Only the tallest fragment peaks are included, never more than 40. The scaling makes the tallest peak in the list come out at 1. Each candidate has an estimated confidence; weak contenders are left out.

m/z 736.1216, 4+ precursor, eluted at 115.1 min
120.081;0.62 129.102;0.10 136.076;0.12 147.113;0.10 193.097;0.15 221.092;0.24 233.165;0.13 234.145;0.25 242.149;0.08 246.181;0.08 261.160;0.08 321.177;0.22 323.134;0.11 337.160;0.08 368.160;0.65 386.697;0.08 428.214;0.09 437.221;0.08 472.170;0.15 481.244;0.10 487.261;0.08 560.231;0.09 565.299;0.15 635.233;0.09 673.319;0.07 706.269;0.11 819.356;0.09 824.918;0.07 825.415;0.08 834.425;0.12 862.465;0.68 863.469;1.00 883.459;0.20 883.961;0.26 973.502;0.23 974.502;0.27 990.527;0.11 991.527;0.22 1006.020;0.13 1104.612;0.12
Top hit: NNHGHIVTVASAAGHTVVPFLLAYC[Trioxidation]SSK (confidence 40%); anything else (confidence 60%)
Annotated peaks:
  147.11 y1
  234.15 y2
  321.18 y3
  472.17 y4
  635.23 y5
  706.27 y6
  819.36 y7
  560.23 b5
  673.32 b6
  337.16 b6^2+
  386.70 b7^2+
  437.22 b8^2+
  883.46 b18^2+
  129.10 y1-H2O
  428.21 b8-H2O^2+
  824.92 b17-H2O^2+
  825.42 b17-NH3^2+
  120.08 immonium F
  136.08 immonium Y
  883.96 b18^2+ M+1

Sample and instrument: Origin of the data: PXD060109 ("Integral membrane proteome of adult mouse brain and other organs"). Sample from Mus musculus. Sample details: genotype: wild type; material: kidney; extract: integral membrane fraction (carbonate-extracted); time: adult. Protein digestion was performed with trypsin.